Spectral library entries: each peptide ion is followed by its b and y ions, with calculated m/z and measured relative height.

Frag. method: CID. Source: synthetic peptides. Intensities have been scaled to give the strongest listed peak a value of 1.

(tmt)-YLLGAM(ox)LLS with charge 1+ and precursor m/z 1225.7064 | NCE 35
393.234|0.07 "b1"
506.318|0.16 "b2"
619.402|0.26 "b3"
676.423|0.16 "b4"
720.396|0.01 "y7"
747.460|0.36 "b5"
833.480|0.03 "y8"
894.496|0.29 "b6"
1007.580|0.55 "b7"
1120.664|1.00 "b8"

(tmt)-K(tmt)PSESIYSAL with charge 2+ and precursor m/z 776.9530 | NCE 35
453.234|0.02 "y4"
494.297|0.45 "b5++"
550.839|0.88 "b6++"
587.428|0.39 "b1"
632.371|0.89 "b7++"
653.350|0.04 "y6"
675.887|1.00 "b8++"
711.406|1.00 "b9++"
900.555|0.06 "b4"
966.478|0.13 "y9"
987.588|0.08 "b5"
1100.672|0.17 "b6"
1263.735|0.07 "b7"

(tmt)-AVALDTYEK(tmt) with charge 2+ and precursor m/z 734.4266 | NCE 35
301.207|0.28 "b1"
376.276|0.24 "y1"
400.276|0.30 "b2"
471.313|0.30 "b3"
505.318|0.14 "y2"
584.397|0.25 "b4"
668.382|0.16 "y3"
699.424|0.92 "b5"
769.429|1.00 "y4"
800.472|0.11 "b6"
884.456|0.37 "y5"
963.535|0.09 "b7"
997.540|0.31 "y6"
1068.578|0.55 "y7"
1092.578|0.25 "b8"
1167.646|0.26 "y8"

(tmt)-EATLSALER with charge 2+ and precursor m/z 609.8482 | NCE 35
175.119|0.10 "y1"
244.645|0.02 "y4++"
288.161|0.02 "y5++"
304.162|0.02 "y2"
344.703|0.04 "y6++"
359.213|0.28 "b1"
417.246|0.04 "y3"
430.250|0.21 "b2"
488.283|0.18 "y4"
531.298|0.41 "b3"
575.315|0.15 "y5"
644.382|0.22 "b4"
688.399|0.14 "y6"
731.414|1.00 "b5"
789.446|0.28 "y7"
802.451|0.64 "b6"
860.484|0.54 "y8"
915.535|0.39 "b7"
1044.578|0.64 "b8"

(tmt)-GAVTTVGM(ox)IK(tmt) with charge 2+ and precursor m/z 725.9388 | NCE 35
287.192|0.18 "b1"
358.229|0.70 "b2"
376.276|0.96 "y1"
457.297|0.87 "b3"
489.360|0.38 "y2"
558.345|0.54 "b4"
636.395|0.10 "y3"
659.393|0.63 "b5"
758.461|1.00 "b6"
792.485|0.27 "y5"
815.482|0.39 "b7"
893.533|0.36 "y6"
962.518|0.33 "b8"
994.580|0.71 "y7"
1075.602|0.39 "b9"
1093.649|0.34 "y8"
1164.686|0.07 "y9"

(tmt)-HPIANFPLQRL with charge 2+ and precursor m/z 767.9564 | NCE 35
367.229|0.33 "b1"
455.261|0.01 "b6++"
577.366|0.04 "b3"
584.846|0.02 "y10++"
626.398|0.07 "y5"
648.403|0.03 "b4"
702.409|0.12 "b10++"
773.467|0.02 "y6"
887.510|0.04 "y7"
909.514|0.08 "b6"
958.547|0.06 "y8"
1071.631|0.02 "y9"
1119.651|0.02 "b8"
1168.684|1.00 "y10"
1247.710|0.01 "b9"

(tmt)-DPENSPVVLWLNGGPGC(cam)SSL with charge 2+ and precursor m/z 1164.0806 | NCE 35
345.197|0.05 "b1"
466.197|0.01 "y4"
571.292|0.04 "b3"
620.271|0.21 "y6"
677.292|0.13 "y7"
685.335|0.11 "b4"
734.314|0.24 "y8"
772.367|0.22 "b5"
848.357|0.37 "y9"
869.420|0.01 "b6"
961.441|0.53 "y10"
968.489|0.49 "b7"
1067.557|0.84 "b8"
1147.520|0.62 "y11"
1180.641|1.00 "b9"
1260.604|0.50 "y12"
1359.673|0.26 "y13"
1366.720|0.64 "b10"
1479.804|0.44 "b11"
1555.794|0.11 "y15"
1593.847|0.25 "b12"
1642.826|0.05 "y16"
1650.869|0.09 "b13"
1707.890|0.15 "b14"
1756.869|0.02 "y17"
1982.964|0.06 "y19"

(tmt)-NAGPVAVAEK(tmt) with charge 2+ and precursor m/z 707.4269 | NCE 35
344.213|0.57 "b1"
376.276|0.65 "y1"
415.250|0.55 "b2"
471.795|0.05 "y7++"
472.272|0.56 "b3"
505.318|0.35 "y2"
569.324|0.07 "b4"
576.355|0.87 "y3"
668.393|0.47 "b5"
675.424|0.62 "y4"
739.430|0.62 "b6"
746.461|0.57 "y5"
838.498|0.61 "b7"
845.529|0.05 "y6"
909.536|0.33 "b8"
942.582|0.80 "y7"
999.604|1.00 "y8"
1038.578|0.52 "b9"
1070.641|0.56 "y9"

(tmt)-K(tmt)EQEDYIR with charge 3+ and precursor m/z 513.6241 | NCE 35
175.119|0.10 "y1"
288.203|0.02 "y2"
294.218|0.03 "b1++"
358.739|0.21 "b2++"
422.768|0.05 "b3++"
451.266|0.49 "y3"
487.290|0.15 "b4++"
544.803|1.00 "b5++"
566.293|0.07 "y4"
587.428|0.02 "b1"
626.335|0.60 "b6++"
682.877|0.38 "b7++"
695.336|0.03 "y5"
823.394|0.05 "y6"
952.437|0.01 "y7"

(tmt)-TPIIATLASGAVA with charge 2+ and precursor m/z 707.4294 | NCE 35
654.439|1.00 "b4"
689.383|0.50 "y8"
725.476|0.25 "b5"
939.608|0.25 "b7"
1010.645|0.25 "b8"

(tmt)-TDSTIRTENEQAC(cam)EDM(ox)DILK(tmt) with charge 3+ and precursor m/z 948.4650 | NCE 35
376.276|0.30 "y1"
446.245|0.40 "b2"
489.360|0.30 "y2"
567.304|0.20 "b8++"
602.444|0.80 "y3"
688.846|0.30 "b10++"
788.394|0.20 "b12++"
864.506|0.40 "y5"
903.510|0.10 "b6"
932.931|0.20 "b14++"
979.533|0.10 "y6"
990.444|1.00 "b15++"
1063.962|0.10 "b16++"
1121.475|0.50 "b17++"
1178.018|0.20 "b18++"
1199.575|0.30 "y18++"
1234.560|0.10 "b19++"

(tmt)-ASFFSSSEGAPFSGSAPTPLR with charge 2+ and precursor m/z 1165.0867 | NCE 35
385.256|0.02 "y3"
388.239|0.07 "b2"
516.777|0.03 "y10++"
535.308|0.13 "b3"
565.304|0.02 "y11++"
583.356|0.10 "y5"
654.393|0.12 "y6"
682.376|0.17 "b4"
741.425|0.07 "y7"
769.408|0.14 "b5"
798.447|0.09 "y8"
856.440|0.10 "b6"
885.479|0.11 "y9"
943.472|0.10 "b7"
1032.547|0.02 "y10"
1072.515|0.31 "b8"
1129.600|1.00 "y11"
1200.637|0.61 "y12"
1257.659|0.47 "y13"
1297.626|0.01 "b11"
1386.701|0.12 "y14"
1444.695|0.08 "b12"
1473.733|0.15 "y15"
1531.727|0.05 "b13"
1560.765|0.16 "y16"
1588.748|0.02 "b14"
1647.797|0.28 "y17"
1675.780|0.06 "b15"
1746.817|0.12 "b16"
1794.866|0.15 "y18"
1941.934|0.06 "y19"
1944.918|0.06 "b18"

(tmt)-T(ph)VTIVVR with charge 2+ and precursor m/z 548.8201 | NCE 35
175.119|0.36 "y1"
274.187|0.20 "y2"
373.256|0.66 "y3"
411.184|0.51 "b1"
486.340|0.51 "y4"
510.253|0.16 "b2"
587.388|0.42 "y5"
611.300|0.03 "b3"
686.456|1.00 "y6"
724.384|0.23 "b4"
823.453|0.71 "b5"
922.521|0.42 "b6"